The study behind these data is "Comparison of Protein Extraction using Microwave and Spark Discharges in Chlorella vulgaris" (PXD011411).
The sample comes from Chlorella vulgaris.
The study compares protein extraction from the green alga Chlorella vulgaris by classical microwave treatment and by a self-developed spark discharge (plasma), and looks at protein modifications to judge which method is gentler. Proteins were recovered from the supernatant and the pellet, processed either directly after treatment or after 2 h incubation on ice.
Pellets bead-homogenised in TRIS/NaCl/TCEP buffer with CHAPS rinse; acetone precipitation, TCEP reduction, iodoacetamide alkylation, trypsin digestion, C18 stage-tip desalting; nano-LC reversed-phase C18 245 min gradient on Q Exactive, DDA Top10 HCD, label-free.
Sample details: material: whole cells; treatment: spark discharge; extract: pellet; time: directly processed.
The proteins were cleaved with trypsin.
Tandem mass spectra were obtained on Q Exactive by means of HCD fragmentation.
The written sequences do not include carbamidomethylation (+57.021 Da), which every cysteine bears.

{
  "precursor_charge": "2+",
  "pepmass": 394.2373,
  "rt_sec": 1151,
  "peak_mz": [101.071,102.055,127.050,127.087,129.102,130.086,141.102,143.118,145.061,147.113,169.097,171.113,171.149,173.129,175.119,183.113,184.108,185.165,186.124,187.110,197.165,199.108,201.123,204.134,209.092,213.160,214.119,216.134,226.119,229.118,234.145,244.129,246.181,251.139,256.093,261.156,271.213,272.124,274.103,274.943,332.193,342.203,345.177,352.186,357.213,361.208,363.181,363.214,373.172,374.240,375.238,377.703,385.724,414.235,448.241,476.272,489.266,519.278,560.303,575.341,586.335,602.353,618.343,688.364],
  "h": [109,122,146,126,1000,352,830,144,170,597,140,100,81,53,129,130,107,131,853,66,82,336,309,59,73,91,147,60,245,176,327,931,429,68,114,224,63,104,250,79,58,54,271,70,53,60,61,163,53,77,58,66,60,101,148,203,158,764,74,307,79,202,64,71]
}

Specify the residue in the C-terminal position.
That is lysine (K).

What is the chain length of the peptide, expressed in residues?
The peptide is 7 residues long.

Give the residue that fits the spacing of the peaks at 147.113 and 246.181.
Gap 99.068: valine (V), residue mass 99.068.

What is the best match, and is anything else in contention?
KGDLQVK [0.85]

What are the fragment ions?
mz,ion
101.071,imm Q
129.102,y1-H2O
130.086,y1-NH3
147.113,y1
169.097,b2-NH3
186.124,b2
199.108,b4-NH3++
246.181,y2
357.213,y3-NH3
374.240,y3
385.724,prec-NH3++
414.235,b4
602.353,y5

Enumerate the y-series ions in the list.
y1, y2, y3 and y5.

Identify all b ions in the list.
b2 and b4.

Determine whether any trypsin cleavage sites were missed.
1 missed, following K1.